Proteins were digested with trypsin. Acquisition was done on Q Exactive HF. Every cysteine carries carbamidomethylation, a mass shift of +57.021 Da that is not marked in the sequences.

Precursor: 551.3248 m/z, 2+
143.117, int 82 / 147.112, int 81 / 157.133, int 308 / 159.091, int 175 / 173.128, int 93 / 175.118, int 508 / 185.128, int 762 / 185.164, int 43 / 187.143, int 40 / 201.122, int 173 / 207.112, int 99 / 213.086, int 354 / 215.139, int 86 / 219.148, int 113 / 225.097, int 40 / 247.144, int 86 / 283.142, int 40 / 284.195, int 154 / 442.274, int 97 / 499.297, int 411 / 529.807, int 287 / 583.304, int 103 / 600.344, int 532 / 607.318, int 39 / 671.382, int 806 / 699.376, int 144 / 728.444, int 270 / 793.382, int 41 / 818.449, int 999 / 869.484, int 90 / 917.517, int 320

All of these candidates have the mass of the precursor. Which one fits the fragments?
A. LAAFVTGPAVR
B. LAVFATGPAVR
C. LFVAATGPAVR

B (LAVFATGPAVR). Matched b and y ions by option: 6 for A, 9 for B and 5 for C.

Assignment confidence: 0.99
Marked peaks:
157.133  a2
175.118  y1
185.128  b2
219.148  int. VF-CO
247.144  int. VF
284.195  b3
442.274  y4
499.297  y5
600.344  y6
671.382  y7
818.449  y8
917.517  y9